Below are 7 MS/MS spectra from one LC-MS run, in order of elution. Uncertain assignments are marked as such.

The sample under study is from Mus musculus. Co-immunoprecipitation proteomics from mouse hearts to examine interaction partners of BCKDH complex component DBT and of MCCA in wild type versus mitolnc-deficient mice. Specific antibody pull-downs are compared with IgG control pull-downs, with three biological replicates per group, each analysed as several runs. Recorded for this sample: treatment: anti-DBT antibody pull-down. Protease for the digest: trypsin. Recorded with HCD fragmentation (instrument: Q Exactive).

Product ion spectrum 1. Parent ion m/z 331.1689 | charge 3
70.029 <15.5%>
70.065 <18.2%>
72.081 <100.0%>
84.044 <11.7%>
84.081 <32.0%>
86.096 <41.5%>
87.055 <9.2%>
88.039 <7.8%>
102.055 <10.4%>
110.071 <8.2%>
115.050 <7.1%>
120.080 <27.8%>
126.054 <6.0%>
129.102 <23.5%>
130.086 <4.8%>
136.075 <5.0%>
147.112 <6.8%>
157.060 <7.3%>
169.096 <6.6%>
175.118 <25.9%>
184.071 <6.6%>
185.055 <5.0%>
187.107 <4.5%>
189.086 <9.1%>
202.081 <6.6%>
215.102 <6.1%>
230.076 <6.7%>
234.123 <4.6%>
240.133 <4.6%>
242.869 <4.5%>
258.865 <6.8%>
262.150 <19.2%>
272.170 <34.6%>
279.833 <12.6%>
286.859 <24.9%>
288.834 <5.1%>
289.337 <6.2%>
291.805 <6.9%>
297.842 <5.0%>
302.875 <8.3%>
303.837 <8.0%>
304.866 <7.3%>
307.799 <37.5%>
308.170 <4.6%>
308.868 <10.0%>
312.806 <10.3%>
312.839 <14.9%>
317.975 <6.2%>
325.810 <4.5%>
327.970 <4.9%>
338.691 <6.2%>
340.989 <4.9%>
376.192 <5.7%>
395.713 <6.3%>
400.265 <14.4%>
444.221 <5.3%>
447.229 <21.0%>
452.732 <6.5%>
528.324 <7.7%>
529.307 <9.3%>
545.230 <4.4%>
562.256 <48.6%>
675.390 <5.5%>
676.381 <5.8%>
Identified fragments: [(272.170, "y2"), (84.081, "imm K-NH3"), (120.080, "imm F"), (175.118, "y1"), (70.065, "imm P"), (400.265, "y3"), (529.307, "y4"), (87.055, "imm N"), (184.071, "b2-H2O"), (202.081, "b2"), (452.732, "y7²⁺"), (395.713, "y6²⁺"), (338.691, "y5²⁺"), (676.381, "y5"), (444.221, "y7-NH3²⁺"), (185.055, "b2-NH3")]
Putative IDs:
1) SNNFQ[Deamidated]KPR, favoured, 75%
2) SNN[Deamidated]FQKPR, outside chance, 20%

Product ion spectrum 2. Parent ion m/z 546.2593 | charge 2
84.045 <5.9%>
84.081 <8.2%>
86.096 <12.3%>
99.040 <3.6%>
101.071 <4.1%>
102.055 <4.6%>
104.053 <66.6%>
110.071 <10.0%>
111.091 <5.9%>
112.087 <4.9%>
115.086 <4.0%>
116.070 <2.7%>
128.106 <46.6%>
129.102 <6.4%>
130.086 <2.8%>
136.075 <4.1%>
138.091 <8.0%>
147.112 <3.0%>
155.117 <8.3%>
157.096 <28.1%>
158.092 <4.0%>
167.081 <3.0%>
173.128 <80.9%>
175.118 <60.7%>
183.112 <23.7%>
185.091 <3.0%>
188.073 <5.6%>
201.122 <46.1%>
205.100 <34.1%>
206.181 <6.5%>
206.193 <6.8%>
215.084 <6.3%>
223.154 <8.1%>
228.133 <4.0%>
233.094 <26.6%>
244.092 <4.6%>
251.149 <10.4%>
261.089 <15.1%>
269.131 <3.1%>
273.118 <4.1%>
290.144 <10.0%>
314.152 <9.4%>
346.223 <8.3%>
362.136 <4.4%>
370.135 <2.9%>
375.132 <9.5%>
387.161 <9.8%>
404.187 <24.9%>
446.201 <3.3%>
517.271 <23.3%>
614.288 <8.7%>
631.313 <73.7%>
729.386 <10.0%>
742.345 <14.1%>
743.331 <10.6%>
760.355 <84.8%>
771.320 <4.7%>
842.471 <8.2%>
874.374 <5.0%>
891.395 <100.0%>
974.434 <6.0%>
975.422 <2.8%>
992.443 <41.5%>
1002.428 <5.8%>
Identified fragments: [(891.395, "y7"), (760.355, "y6"), (173.128, "a2"), (631.313, "y5"), (104.053, "imm M"), (175.118, "y1"), (201.122, "b2"), (992.443, "y8"), (205.100, "int TM-CO"), (233.094, "int TM"), (404.187, "y3"), (183.112, "b2-H2O"), (517.271, "y4"), (261.089, "int MQ[Deamidated]"), (86.096, "imm L/I"), (743.331, "y6-NH3"), (290.144, "y2"), (387.161, "y3-NH3"), (375.132, "int MQ[Deamidated]N"), (314.152, "b3-H2O"), (614.288, "y5-NH3"), (215.084, "int TM-H2O"), (974.434, "y8-H2O"), (874.374, "y7-NH3"), (112.087, "imm R-NH3"), (244.092, "int Q[Deamidated]N"), (362.136, "int TMQ[Deamidated]"), (273.118, "y2-NH3"), (158.092, "y1-NH3"), (228.133, "int NL"), (446.201, "y7²⁺"), (975.422, "y8-NH3")]
Putative IDs:
1) VTMQ[Deamidated]NLNN[Deamidated]R, secure, 99%

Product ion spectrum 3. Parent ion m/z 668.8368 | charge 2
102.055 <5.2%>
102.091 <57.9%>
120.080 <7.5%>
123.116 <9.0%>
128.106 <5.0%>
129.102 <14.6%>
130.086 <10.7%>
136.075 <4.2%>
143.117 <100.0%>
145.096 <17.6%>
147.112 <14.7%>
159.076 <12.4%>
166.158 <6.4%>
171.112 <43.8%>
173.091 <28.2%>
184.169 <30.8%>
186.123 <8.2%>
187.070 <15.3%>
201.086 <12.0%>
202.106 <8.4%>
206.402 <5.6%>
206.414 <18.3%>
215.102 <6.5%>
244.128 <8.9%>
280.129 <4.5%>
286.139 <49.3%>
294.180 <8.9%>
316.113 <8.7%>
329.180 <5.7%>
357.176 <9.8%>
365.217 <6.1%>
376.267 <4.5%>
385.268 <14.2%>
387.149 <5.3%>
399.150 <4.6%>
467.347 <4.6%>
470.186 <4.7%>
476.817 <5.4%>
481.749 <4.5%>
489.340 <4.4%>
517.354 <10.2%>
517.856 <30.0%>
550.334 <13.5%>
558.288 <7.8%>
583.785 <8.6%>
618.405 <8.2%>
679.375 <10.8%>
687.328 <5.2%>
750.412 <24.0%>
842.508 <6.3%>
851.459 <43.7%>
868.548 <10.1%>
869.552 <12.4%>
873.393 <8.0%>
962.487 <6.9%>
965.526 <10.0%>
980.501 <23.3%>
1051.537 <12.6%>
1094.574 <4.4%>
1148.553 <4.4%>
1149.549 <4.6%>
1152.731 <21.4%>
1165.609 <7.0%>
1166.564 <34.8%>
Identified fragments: [(143.117, "a2"), (286.139, "b3"), (171.112, "b2"), (851.459, "y7"), (1166.564, "y10"), (173.091, "int TA"), (750.412, "y6"), (980.501, "y8"), (145.096, "int TA-CO"), (187.070, "int DA"), (147.112, "y1"), (129.102, "y1-H2O"), (550.334, "y4"), (1051.537, "y9"), (159.076, "int DA-CO"), (201.086, "int AE"), (679.375, "y5"), (130.086, "y1-NH3"), (357.176, "b4"), (294.180, "y2"), (316.113, "int DAE"), (583.785, "y10²⁺"), (120.080, "imm F"), (962.487, "y8-H2O"), (215.102, "int VD"), (365.217, "y3"), (329.180, "a4"), (102.055, "imm E"), (1149.549, "y10-H2O iso1"), (481.749, "y8-H2O²⁺"), (1148.553, "y10-H2O")]
Putative IDs:
1) AVDAETAEK[Carbamidomethyl]AFK, favoured, 75%

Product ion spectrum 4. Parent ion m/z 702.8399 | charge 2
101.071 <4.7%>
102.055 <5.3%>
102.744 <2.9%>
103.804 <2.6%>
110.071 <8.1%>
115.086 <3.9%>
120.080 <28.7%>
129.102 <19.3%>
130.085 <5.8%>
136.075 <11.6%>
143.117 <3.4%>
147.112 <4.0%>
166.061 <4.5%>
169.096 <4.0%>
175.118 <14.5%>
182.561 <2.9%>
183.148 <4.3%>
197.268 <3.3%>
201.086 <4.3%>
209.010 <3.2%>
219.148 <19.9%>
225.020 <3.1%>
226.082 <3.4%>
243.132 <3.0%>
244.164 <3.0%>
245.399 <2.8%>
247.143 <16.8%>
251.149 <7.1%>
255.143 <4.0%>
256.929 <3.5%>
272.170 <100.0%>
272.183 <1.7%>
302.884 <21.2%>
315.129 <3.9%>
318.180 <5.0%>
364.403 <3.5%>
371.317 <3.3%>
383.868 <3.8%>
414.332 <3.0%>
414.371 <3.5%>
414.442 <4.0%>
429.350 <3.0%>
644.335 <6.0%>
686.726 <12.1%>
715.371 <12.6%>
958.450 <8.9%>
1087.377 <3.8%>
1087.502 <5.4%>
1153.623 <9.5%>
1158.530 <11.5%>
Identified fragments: [(272.170, "y2"), (120.080, "imm F"), (219.148, "a2"), (247.143, "b2"), (175.118, "y1"), (715.371, "y7"), (1158.530, "y11"), (958.450, "y9"), (644.335, "y6"), (1087.502, "y10"), (102.055, "imm E"), (318.180, "b3"), (201.086, "int AE"), (255.143, "y2-NH3"), (315.129, "int AEN")]
Putative IDs:
1) VFAENQ[Deamidated]AGLSDPR, uncertain, 60%
2) VFAEN[Deamidated]QAGLSDPR, uncertain, 40%

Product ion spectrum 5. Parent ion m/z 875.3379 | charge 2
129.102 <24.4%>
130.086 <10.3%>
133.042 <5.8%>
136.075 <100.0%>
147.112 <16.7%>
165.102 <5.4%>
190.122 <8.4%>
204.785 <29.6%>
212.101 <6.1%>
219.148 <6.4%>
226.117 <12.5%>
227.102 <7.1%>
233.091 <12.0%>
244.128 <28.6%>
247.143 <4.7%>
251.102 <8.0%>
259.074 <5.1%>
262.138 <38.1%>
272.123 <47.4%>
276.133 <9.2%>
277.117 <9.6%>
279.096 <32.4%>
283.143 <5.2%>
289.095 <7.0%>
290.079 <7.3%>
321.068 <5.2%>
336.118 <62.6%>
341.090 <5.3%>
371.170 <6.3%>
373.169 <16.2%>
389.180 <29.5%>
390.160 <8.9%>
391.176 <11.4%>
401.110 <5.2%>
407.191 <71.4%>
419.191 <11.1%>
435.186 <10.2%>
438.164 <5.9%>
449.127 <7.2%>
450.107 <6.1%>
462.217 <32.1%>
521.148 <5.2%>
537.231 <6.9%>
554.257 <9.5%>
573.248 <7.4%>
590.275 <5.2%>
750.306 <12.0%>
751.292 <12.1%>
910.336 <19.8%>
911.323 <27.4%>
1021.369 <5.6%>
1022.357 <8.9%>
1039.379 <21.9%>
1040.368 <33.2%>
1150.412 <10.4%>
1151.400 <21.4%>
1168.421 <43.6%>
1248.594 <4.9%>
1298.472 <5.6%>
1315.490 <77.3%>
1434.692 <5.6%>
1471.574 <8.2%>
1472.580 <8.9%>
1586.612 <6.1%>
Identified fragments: [(136.075, "imm Y"), (1315.490, "y10"), (407.191, "a4"), (336.118, "b3"), (272.123, "int N[Deamidated]GV"), (1168.421, "y9"), (262.138, "y2"), (279.096, "b2"), (462.217, "y4"), (244.128, "y2-H2O"), (129.102, "y1-H2O"), (1039.379, "y8"), (1151.400, "y9-NH3"), (910.336, "y7"), (147.112, "y1"), (373.169, "y3-H2O"), (750.306, "y6"), (419.191, "int N[Deamidated]GVF"), (1150.412, "y9-H2O"), (130.086, "y1-NH3"), (435.186, "b4"), (277.117, "int FQ[Deamidated]"), (1472.580, "y12 iso1"), (1022.357, "y8-NH3"), (1471.574, "y12"), (251.102, "a2"), (573.248, "y5-NH3"), (290.079, "int EC[Carbamidomethyl]"), (449.127, "int C[Carbamidomethyl]C[Carbamidomethyl]Q"), (289.095, "int C[Carbamidomethyl]Q"), (219.148, "int VF-CO"), (1586.612, "y13"), (450.107, "int EC[Carbamidomethyl]C[Carbamidomethyl]"), (133.042, "imm C(cam)"), (1298.472, "y10-NH3"), (1021.369, "y8-H2O"), (321.068, "int C[Carbamidomethyl]C[Carbamidomethyl]"), (590.275, "y5"), (247.143, "int VF")]
Putative IDs:
1) YN[Deamidated]GVFQ[Deamidated]EC[Carbamidomethyl]C[Carbamidomethyl]QAEDK, secure, 98%

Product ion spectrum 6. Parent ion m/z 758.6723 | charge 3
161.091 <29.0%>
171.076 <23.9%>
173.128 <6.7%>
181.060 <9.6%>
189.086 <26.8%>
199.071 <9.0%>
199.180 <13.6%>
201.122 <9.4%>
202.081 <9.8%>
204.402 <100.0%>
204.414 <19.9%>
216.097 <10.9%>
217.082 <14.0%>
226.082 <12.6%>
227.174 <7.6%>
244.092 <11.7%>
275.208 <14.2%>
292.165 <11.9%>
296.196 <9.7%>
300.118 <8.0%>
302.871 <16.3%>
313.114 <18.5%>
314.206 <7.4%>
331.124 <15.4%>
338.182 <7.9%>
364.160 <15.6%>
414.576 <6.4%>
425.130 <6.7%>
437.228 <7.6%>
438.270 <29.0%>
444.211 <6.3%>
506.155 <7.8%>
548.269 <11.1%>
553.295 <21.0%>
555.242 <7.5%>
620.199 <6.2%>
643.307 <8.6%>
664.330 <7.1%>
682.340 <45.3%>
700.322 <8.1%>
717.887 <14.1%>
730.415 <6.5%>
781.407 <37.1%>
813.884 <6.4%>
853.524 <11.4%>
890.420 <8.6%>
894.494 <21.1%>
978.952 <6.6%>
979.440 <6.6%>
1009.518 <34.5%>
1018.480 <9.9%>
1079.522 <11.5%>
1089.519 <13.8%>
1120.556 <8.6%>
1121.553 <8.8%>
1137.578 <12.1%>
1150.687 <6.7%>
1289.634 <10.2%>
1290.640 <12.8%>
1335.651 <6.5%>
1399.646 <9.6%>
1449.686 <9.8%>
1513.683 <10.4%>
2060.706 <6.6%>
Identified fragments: [(682.340, "y5"), (781.407, "y6"), (1009.518, "y8"), (438.270, "y3"), (161.091, "a2"), (189.086, "b2"), (171.076, "b2-H2O"), (894.494, "y7"), (553.295, "y4"), (313.114, "int SQ[Deamidated]N-H2O"), (331.124, "int SQ[Deamidated]N"), (275.208, "y2"), (1137.578, "y9"), (1513.683, "y12"), (1449.686, "y12-CH4SO"), (1399.646, "y11"), (1121.553, "y9-NH3 iso1"), (1120.556, "y9-NH3"), (700.322, "y11²⁺"), (300.118, "b3-H2O"), (506.155, "int N[Deamidated]M[Oxidation]QD"), (664.330, "y5-H2O"), (978.952, "y16²⁺"), (813.884, "y13²⁺"), (444.211, "int NSEL")]
Putative IDs:
1) TSQ[Deamidated]NSELNN[Deamidated]M[Oxidation]QDLVEDYKK, uncertain, 55%
2) TSQN[Deamidated]SELNN[Deamidated]M[Oxidation]QDLVEDYKK, outside chance, 25%
3) TSQ[Deamidated]NSELNNM[Oxidation]Q[Deamidated]DLVEDYKK, outside chance, 5%

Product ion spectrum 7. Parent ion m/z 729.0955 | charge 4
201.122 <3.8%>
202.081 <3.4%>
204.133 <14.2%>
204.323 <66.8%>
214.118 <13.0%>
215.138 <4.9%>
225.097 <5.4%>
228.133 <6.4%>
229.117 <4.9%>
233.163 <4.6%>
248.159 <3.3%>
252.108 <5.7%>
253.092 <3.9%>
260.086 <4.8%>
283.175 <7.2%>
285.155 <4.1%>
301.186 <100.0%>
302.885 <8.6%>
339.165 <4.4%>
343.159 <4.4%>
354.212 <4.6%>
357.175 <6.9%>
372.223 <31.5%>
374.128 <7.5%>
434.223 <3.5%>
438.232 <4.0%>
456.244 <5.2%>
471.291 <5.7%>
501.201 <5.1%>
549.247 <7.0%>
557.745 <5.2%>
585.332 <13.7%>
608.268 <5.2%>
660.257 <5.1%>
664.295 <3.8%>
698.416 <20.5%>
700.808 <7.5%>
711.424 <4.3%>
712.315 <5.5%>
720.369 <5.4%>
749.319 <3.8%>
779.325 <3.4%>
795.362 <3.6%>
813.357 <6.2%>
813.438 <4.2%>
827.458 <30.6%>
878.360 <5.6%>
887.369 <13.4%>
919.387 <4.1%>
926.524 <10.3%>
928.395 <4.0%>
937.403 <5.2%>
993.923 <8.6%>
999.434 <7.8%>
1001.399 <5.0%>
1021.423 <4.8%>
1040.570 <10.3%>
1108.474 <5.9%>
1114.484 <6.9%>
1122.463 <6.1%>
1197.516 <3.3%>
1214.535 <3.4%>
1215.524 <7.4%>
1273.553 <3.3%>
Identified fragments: [(301.186, "y3"), (372.223, "y4"), (827.458, "y8"), (698.416, "y7"), (204.133, "y2"), (585.332, "y6"), (887.369, "b16²⁺"), (214.118, "int VN"), (926.524, "y9"), (1040.570, "y10"), (993.923, "b18²⁺"), (700.808, "b12²⁺"), (374.128, "int NSGD"), (1215.524, "b10"), (283.175, "y3-H2O"), (1114.484, "b9"), (357.175, "int EIN"), (228.133, "int IN"), (471.291, "y5"), (252.108, "b2"), (878.360, "b16-H2O²⁺"), (608.268, "b10²⁺"), (456.244, "int NVEI"), (937.403, "b8-CH4SO"), (557.745, "b9²⁺"), (501.201, "b8²⁺"), (1001.399, "b8"), (229.117, "int VE"), (215.138, "int LT"), (260.086, "int SGD"), (354.212, "y4-H2O"), (339.165, "int EIN-H2O"), (343.159, "int NVE"), (285.155, "int NVA"), (928.395, "b17-NH3²⁺"), (201.122, "int VE-CO"), (749.319, "b13-NH3²⁺"), (202.081, "int NS"), (1197.516, "b10-H2O")]
Putative IDs:
1) NHKEEM[Oxidation]SQ[Deamidated]LTGQNSGDVNVEINVAPGK as its M+1 isotope, probable, 90%